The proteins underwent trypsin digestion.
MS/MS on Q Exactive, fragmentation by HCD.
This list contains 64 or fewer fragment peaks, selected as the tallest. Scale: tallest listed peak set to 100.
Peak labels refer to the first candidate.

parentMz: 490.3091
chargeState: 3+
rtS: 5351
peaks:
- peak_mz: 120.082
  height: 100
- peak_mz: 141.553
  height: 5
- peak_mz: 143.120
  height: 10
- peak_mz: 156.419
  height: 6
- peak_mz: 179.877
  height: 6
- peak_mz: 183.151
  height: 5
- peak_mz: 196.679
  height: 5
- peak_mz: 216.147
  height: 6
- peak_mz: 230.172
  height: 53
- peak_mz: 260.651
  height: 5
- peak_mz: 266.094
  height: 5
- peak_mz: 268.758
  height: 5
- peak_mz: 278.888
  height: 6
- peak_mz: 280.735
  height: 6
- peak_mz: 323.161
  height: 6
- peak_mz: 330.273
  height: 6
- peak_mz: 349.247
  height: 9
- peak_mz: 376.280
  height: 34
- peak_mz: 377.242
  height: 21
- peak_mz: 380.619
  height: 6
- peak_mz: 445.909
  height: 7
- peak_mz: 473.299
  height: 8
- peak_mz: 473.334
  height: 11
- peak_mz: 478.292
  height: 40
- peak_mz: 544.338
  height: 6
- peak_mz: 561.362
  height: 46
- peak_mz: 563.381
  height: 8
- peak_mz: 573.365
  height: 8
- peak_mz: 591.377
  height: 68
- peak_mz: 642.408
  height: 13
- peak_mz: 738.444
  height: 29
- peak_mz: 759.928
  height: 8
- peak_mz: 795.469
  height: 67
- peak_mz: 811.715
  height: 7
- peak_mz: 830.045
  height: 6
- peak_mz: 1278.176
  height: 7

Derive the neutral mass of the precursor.
With 1.00728 as the proton mass, (m/z − 1.00728) × 3 = 1467.905 Da.

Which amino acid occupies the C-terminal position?
That is lysine (K).

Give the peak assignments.
- 120.082: Imm-F
- 591.377: b3
- 795.469: b5
- 230.172: intact tag
- 561.362: y3
- 478.292: b2
- 376.280: y1
- 738.444: b4
- 377.242: b1
- 349.247: a1
- 563.381: a3
- 473.299: y2-NH3
- 573.365: b3-H2O
- 544.338: y3-NH3

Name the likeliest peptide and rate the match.
#1 (tmt)-FTLFGIANK(tmt) [0.99]

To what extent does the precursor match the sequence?
The calculated value is m/z 490.3025, and the resulting error is +13.6 ppm.